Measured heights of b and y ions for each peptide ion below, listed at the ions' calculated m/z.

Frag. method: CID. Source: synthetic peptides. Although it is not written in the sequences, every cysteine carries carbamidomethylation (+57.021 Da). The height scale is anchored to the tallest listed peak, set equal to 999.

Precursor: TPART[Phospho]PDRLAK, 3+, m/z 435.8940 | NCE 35
147.113	40	y1
199.108	60	b2
213.627	20	b4^2+
244.171	100	y4^2+
270.145	10	b3
304.134	120	b5^2+
331.234	20	y3
350.211	999	y6^2+
410.173	50	b7^2+
487.335	40	y4
488.224	50	b8^2+
518.769	50	y8^2+
544.766	50	b9^2+
554.287	400	y9^2+
580.285	150	b10^2+
602.362	120	y5
607.260	110	b5
699.415	80	y6
819.340	10	b7

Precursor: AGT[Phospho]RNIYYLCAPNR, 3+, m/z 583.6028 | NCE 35
175.119	10	y1
289.162	10	y2
309.145	110	y5^2+
347.158	20	b6^2+
365.687	190	y6^2+
386.215	509	y3
428.689	140	b7^2+
447.219	220	y7^2+
457.252	480	y4
466.181	10	b4
510.221	290	b8^2+
528.750	120	y8^2+
566.763	519	b9^2+
617.282	999	y5
646.778	200	b10^2+
682.297	210	b11^2+
693.308	90	b6
720.364	10	y11^2+
730.366	310	y6
787.845	20	b13^2+
856.371	140	b7
893.430	220	y7
1019.435	160	b8
1056.493	10	y8
1132.519	60	b9

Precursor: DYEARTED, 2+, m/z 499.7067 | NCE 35
260.622	20	y4^2+
263.087	20	y2
279.098	420	b2
360.662	20	y6^2+
364.135	90	y3
368.667	20	b6^2+
408.140	230	b3
433.188	290	b7^2+
442.193	50	y7^2+
479.177	120	b4
520.236	170	y4
591.273	559	y5
635.278	160	b5
720.316	999	y6
736.326	60	b6
865.369	330	b7
883.379	10	y7

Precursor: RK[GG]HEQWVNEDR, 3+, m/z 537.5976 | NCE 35
175.119	190	y1
267.119	20	y4^2+
268.656	70	b3^2+
290.146	470	y2
316.654	10	y5^2+
333.178	210	b4^2+
397.207	999	b5^2+
399.246	90	b2
409.693	70	y6^2+
419.188	110	y3
473.723	80	y7^2+
490.246	699	b6^2+
533.231	170	y4
538.244	20	y8^2+
596.802	230	b8^2+
606.773	30	y9^2+
632.300	729	y5
661.323	659	b9^2+
665.348	210	b4
718.837	460	b10^2+
727.842	50	y10^2+
793.406	150	b5
818.379	549	y6
946.438	80	y7
979.486	20	b6
1075.480	20	y8
1078.554	30	b7

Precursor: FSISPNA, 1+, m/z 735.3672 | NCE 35
301.151	999	y3
388.183	310	y4
435.224	80	b4
501.267	60	y5
532.277	40	b5
588.299	80	y6
646.320	120	b6

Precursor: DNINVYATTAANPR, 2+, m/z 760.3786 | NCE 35
230.077	20	b2
272.172	420	y2
343.161	40	b3
386.215	400	y3
457.204	380	b4
528.289	310	y5
556.273	480	b5
589.302	10	y11^2+
629.337	250	y6
645.844	50	y12^2+
719.336	170	b6
730.384	320	y7
790.373	150	b7
801.421	350	y8
891.421	160	b8
964.485	999	y9
992.468	110	b9
1063.505	250	b10
1134.543	410	b11
1177.596	150	y11
1248.585	539	b12
1345.638	20	b13

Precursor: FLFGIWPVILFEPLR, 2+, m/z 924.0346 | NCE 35
385.256	90	y3
408.228	20	b3
465.250	80	b4
514.298	130	y4
542.332	10	y9^2+
578.334	270	b5
635.371	70	y10^2+
661.367	130	y5
720.424	60	y12^2+
764.413	529	b6
774.451	260	y6
793.958	270	y13^2+
850.500	20	y14^2+
861.466	30	b7
887.535	120	y7
960.534	50	b8
986.603	30	y8
1073.618	130	b9
1083.656	989	y9
1186.702	90	b10
1269.735	999	y10
1333.771	70	b11
1382.819	50	y11
1439.841	80	y12
1462.813	50	b12
1586.909	40	y13

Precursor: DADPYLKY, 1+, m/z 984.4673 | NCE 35
310.176	50	y2
399.151	10	b4
423.260	60	y3
562.214	120	b5
586.324	20	y4
675.298	729	b6
683.376	999	y5
798.403	40	y6
803.393	20	b7
869.440	90	y7

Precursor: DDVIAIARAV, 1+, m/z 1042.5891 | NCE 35
514.251	60	b5
529.346	10	y5
600.383	20	y6
627.335	20	b6
698.372	20	b7
713.467	60	y7
812.535	999	y8
854.473	140	b8
925.510	160	b9
927.562	519	y9

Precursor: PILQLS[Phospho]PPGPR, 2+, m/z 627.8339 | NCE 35
211.144	40	b2
324.228	40	b3
426.246	20	y4
452.287	60	b4
522.766	10	y9^2+
523.299	420	y5
565.371	90	b5
579.308	999	y10^2+
690.297	110	y6
732.369	10	b6
803.381	100	y7
931.440	20	y8
1044.524	90	y9

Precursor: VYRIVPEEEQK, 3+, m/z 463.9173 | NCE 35
147.113	20	y1
263.139	20	b2
267.132	20	y4^2+
275.171	30	y2
316.200	480	b5^2+
364.726	60	b6^2+
380.180	999	y6^2+
404.214	10	y3
419.240	60	b3
429.714	100	y7^2+
493.769	10	b8^2+
532.324	110	b4
533.257	80	y4
558.290	40	b9^2+
564.306	50	y9^2+
622.320	30	b10^2+
631.393	470	b5
645.838	80	y10^2+
662.299	40	y5
759.352	569	y6

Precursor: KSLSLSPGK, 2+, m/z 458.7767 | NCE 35
147.113	50	y1
204.134	30	y2
216.134	30	b2
301.187	320	y3
329.218	30	b3
351.213	10	y7^2+
385.724	10	b8^2+
388.219	170	y4
394.729	10	y8^2+
416.250	30	b4
501.303	100	y5
529.334	70	b5
588.335	240	y6
616.366	150	b6
701.419	260	y7
713.419	10	b7
770.441	180	b8
788.451	999	y8

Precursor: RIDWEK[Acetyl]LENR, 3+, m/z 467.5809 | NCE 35
175.119	10	y1
266.148	110	y4^2+
270.192	20	b2
286.153	30	b4^2+
289.162	120	y2
350.674	270	b5^2+
385.219	50	b3
415.722	30	y6^2+
418.204	529	y3
435.727	999	b6^2+
492.269	500	b7^2+
508.762	10	y7^2+
531.289	609	y4
556.790	120	b8^2+
571.299	110	b4
613.812	30	b9^2+
700.341	130	b5
701.394	170	y5
870.447	150	b6

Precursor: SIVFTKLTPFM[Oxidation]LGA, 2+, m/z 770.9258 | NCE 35
300.192	20	b3
407.196	10	y4
447.260	10	b4
548.308	30	b5
554.264	20	y5
567.832	20	b10^2+
621.334	20	y11^2+
641.349	50	b11^2+
651.317	999	y6
670.868	50	y12^2+
676.403	40	b6
697.891	80	b12^2+
726.402	190	b13^2+
727.410	130	y13^2+
752.365	210	y7
789.487	110	b7
865.449	40	y8
890.535	979	b8
993.544	30	y9
1094.591	40	y10
1134.656	20	b10
1241.660	40	y11
1281.691	40	b11